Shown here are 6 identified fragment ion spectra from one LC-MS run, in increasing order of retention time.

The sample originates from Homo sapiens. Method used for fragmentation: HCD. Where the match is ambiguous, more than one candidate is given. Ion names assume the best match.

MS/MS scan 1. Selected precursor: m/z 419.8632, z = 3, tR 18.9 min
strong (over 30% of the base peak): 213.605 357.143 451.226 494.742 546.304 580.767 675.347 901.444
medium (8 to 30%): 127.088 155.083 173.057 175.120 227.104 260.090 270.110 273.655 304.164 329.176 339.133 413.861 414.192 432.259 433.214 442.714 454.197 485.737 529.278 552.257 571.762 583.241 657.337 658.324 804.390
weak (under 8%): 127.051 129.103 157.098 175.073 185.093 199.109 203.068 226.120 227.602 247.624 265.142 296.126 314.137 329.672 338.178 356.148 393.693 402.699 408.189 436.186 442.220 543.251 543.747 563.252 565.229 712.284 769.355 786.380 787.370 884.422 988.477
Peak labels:
  451.226 y7²⁺
  580.767 y10²⁺
  494.742 y8²⁺
  357.143 b4
  546.304 y4
  675.347 y5
  901.444 y7
  175.120 y1
  304.164 y2
  804.390 y6
  432.259 y3
  273.655 y4²⁺
  571.762 y10-H2O²⁺
  583.241 b6
  414.192 p-NH3³⁺
  552.257 y9²⁺
  270.110 b3
  339.133 b4-H2O
  227.104 PE internal
  155.083 b2
  658.324 y5-NH3
  485.737 y8-H2O²⁺
  454.197 b5
  442.714 y7-NH3²⁺
  529.278 y4-NH3
  127.088 a2
  413.861 p-H2O³⁺
  173.057 GD internal
  260.090 GDS internal
  657.337 y5-H2O
  786.380 y6-H2O
  356.148 PEE internal
  787.370 y6-NH3
  265.142 y4-NH3²⁺
  442.220 y7-H2O²⁺
  199.109 PE-CO internal
  393.693 y6-H2O²⁺
  565.229 b6-H2O
  185.093 SP internal
  712.284 b7
  543.747 y9-NH3²⁺
  436.186 b5-H2O
  543.251 y9-H2O²⁺
  296.126 SPE-H2O internal
  338.178 y5²⁺
  988.477 y8
  884.422 y7-NH3
  314.137 SPE internal
  157.098 SP-CO internal
  402.699 y6²⁺
  175.073 DS-CO internal
  203.068 DS internal
First choice: PGDSPEENKER
Conf.: secure, 99%
Alternatives: none
Mods: none

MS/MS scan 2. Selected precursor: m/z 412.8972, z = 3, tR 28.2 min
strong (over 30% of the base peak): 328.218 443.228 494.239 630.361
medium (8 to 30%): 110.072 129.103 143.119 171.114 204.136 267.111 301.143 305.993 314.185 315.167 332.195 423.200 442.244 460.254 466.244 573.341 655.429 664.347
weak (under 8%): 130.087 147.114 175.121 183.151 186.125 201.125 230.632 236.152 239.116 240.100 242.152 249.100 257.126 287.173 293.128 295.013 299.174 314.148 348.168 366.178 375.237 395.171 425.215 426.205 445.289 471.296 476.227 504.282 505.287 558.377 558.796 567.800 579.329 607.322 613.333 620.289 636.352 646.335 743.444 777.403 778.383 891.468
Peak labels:
  494.239 b5
  630.361 y6
  443.228 y4-NH3
  664.347 b7
  143.119 LG-CO internal
  460.254 y4
  267.111 b2
  442.244 y4-H2O
  466.244 a5
  423.200 b4
  110.072 immonium H
  332.195 y3
  573.341 y5
  129.103 y1-H2O
  315.167 y3-NH3
  171.114 LG internal
  204.136 y2
  314.185 y3-H2O
  239.116 a2
  613.333 y6-NH3
  607.322 b6
  348.168 b3-H2O
  476.227 b5-H2O
  299.174 GLQ internal
  147.114 y1
  257.126 QQ internal
  249.100 b2-H2O
  287.173 y5²⁺
  366.178 b3
  636.352 a7
  646.335 b7-H2O
  314.148 QQG internal
  242.152 LQ internal
  743.444 y7
  579.329 a6
  130.087 y1-NH3
  186.125 y2-H2O
  230.632 y4²⁺
First choice: HEVGALGLQQGK
Conf.: secure, 99%
Alternatives: none
Mods: none

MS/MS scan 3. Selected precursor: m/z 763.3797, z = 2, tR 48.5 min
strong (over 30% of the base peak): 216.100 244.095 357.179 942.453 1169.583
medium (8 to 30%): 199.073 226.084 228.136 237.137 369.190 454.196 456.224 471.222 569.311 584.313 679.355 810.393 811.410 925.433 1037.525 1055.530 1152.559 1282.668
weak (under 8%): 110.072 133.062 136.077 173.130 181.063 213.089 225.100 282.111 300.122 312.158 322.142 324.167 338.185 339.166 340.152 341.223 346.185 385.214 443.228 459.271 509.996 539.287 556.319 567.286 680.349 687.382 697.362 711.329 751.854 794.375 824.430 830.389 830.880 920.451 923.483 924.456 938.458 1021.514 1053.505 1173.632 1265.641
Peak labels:
  244.095 b2
  357.179 b3
  942.453 y8
  1169.583 y10
  216.100 a2
  811.410 y7
  471.222 b4
  456.224 y4
  369.190 y3
  226.084 b2-H2O
  1055.530 y9
  584.313 b5
  228.136 IN internal
  569.311 y5
  1152.559 y10-NH3
  1037.525 y9-H2O
  1282.668 y11
  454.196 b4-NH3
  925.433 y8-NH3
  237.137 HV internal
  679.355 y6-H2O
  225.100 SH internal
  339.166 b3-H2O
  697.362 y6
  324.167 SHV internal
  340.152 b3-NH3
  567.286 b5-NH3
  341.223 INI internal
  1053.505 b9-NH3
  338.185 LSH internal
  110.072 immonium H
  443.228 a4
  133.062 y1
  1265.641 y11-NH3
First choice: NEINIMNQLSHVN
Conf.: secure, 99%
Alternatives: none
Mods: none

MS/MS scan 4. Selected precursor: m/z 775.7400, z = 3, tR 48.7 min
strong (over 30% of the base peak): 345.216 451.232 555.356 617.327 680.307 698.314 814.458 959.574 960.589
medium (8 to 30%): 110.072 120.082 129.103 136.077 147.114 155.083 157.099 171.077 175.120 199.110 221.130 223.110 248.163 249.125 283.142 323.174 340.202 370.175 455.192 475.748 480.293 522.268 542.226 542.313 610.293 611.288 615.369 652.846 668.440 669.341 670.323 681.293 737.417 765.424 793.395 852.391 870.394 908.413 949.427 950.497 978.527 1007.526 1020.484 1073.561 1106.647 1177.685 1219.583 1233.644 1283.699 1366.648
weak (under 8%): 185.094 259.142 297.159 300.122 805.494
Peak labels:
  814.458 y16²⁺
  959.574 y9
  698.314 b8
  345.216 y3
  555.356 y5
  451.232 PGPAQ internal
  680.307 b8-H2O
  480.293 y9²⁺
  1106.647 y10
  522.268 PGPAQA internal
  1177.685 y11
  120.082 immonium F
  681.293 b8-NH3
  852.391 b10
  248.163 y2
  737.417 y14²⁺
  370.175 b4
  670.323 a8
  455.192 PGQGD internal
  323.174 PGPA internal
  110.072 immonium H
  615.369 PGHLPL internal
  283.142 PGQ internal
  155.083 PG internal
  147.114 y1
  1219.583 b14
  157.099 a2
  1020.484 b12
  668.440 y6
  129.103 y1-H2O
  978.527 y20²⁺
  199.110 PT internal
  542.226 b6
  1366.648 b15
  185.094 b2
  297.159 PAQ internal
  805.494 y7
First choice: SPGQGDGVPGPAQAFPGHLPLPTK
Conf.: secure, 98%
Alternatives: none
Mods: none

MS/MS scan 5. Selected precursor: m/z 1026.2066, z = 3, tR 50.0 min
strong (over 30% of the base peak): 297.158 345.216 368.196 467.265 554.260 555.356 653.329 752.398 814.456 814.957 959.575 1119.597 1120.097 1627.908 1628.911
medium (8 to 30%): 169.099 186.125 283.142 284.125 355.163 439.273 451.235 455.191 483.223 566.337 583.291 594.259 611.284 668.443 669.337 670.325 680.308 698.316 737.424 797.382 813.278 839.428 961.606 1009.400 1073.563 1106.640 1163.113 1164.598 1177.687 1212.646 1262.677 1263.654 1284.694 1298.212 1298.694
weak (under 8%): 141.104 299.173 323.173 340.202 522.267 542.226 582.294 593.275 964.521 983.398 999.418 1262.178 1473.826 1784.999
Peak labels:
  814.957 y16²⁺ M+1
  814.456 y16²⁺
  1628.911 y16 M+1
  1120.097 y23²⁺ M+1
  1627.908 y16
  297.158 PAQ internal
  653.329 b7
  554.260 b6
  959.575 y9
  1119.597 y23²⁺
  467.265 PAQAV internal
  368.196 PAQA internal
  345.216 y3
  555.356 y5
  752.398 b8
  1163.113 y24²⁺
  483.223 b5
  455.191 PGQGD internal
  839.428 b9
  1212.646 y25²⁺
  566.337 PAQAVV internal
  283.142 PGQ internal
  1262.677 y26²⁺ M+1
  169.099 PA internal
  1106.640 y10
  1177.687 y11
  284.125 b3
  355.163 b4
  668.443 y6
  451.235 PGPAQ internal
  737.424 y14²⁺
  323.173 PGPA internal
  522.267 PGPAQA internal
  1262.178 y26²⁺
  1473.826 y14
  299.173 QAV internal
  141.104 PA-CO internal
First choice: ADPAQAVVSPGQGDGVPGPAQAFPGHLPLPTK
Conf.: probable, 90%
Alternatives: none
Mods: none

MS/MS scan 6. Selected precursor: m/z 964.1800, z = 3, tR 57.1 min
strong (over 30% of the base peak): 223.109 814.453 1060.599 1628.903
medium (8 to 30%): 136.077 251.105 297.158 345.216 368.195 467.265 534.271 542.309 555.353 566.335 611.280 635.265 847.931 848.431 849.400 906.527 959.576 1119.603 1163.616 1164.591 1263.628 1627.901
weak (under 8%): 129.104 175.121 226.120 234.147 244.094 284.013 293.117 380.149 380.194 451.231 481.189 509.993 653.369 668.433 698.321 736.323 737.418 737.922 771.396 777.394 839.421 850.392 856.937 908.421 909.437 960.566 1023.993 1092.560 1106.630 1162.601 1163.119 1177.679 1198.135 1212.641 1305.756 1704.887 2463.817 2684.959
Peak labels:
  814.453 y16²⁺
  1628.903 y16 M+1
  297.158 b3
  1627.901 y16
  368.195 b4
  959.576 y9
  467.265 b5
  345.216 y3
  1163.616 y24²⁺ M+1
  566.335 b6
  555.353 y5
  1119.603 y23²⁺
  1164.591 b13
  1263.628 b14
  1106.630 y10
  451.231 PGPAQ internal
  1212.641 y25²⁺
  1163.119 y24²⁺
  1177.679 y11
  129.104 y1-H2O
  226.120 GPA internal
  1305.756 y12
  737.922 y14²⁺ M+1
  668.433 y6
  737.418 y14²⁺
  653.369 b7
First choice: PAQAVVSPGQGDGVPGPAQAFPGHLPLPTK
Conf.: probable, 90%
Alternatives: none
Mods: none